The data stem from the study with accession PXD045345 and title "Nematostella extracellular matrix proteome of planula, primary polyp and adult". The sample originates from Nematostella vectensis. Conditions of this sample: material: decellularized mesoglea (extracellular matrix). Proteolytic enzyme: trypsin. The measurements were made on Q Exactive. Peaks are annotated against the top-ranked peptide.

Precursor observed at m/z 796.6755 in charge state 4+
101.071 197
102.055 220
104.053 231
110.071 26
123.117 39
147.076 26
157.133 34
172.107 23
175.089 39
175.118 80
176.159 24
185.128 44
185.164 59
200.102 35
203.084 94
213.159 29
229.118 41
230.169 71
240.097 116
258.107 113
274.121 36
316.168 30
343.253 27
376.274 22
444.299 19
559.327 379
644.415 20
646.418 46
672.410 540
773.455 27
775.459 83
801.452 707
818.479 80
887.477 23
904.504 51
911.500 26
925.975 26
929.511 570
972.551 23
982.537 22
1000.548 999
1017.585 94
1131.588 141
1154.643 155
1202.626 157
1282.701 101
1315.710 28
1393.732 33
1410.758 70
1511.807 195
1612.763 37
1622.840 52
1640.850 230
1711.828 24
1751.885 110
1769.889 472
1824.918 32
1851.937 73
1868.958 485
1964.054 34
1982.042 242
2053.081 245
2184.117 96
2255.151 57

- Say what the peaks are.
  101.07 → imm(Q)
102.06 → imm(E)
104.05 → imm(M)
110.07 → imm(H)
157.13 → int. AL-CO
172.11 → int. QA-CO
175.09 → int. AM-CO
175.12 → y1
185.13 → int. AL
185.16 → int. LV-CO
200.10 → int. QA
203.08 → int. AM
213.16 → int. LV
229.12 → int. DI
230.17 → intact tag
240.10 → int. EQ-H2O
258.11 → int. EQ
274.12 → int. AMA
316.17 → int. MAL
343.25 → b1
444.30 → b2
559.33 → b3
644.42 → a4
646.42 → y3
672.41 → b4
773.46 → a5
775.46 → y4
801.45 → b5
887.48 → y5-NH3
904.50 → y5
911.50 → b6-H2O
925.98 → y13-H2O++
929.51 → b6
972.55 → a7
982.54 → b7-H2O
1000.55 → b7
1017.59 → y6
1131.59 → b8
1154.64 → y7
1202.63 → b9
1282.70 → y8
1315.71 → b10
1393.73 → y9-NH3
1410.76 → y9
1511.81 → y10
1622.84 → y11-H2O
1640.85 → y11
1751.89 → y12-H2O
1769.89 → y12
1851.94 → y13-NH3
1868.96 → y13
1982.04 → y14
2053.08 → y15
2184.12 → y16
2255.15 → y17

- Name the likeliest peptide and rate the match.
  (+229.16)-LTDIEQAMALVEETQQHLEENK(+229.16)R, high

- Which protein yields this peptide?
  Uncharacterized protein (NEMVEDRAFT_v1g128127, A7SQY5), residues 214 to 236.

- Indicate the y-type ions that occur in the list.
  y1, y3, y4, y5, y6, y7, y8, y9, y10, y11, y12, y13, y14, y15, y16 and y17.

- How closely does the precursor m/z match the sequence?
  The calculated value is m/z 796.6735, and the resulting error is +2.6 ppm.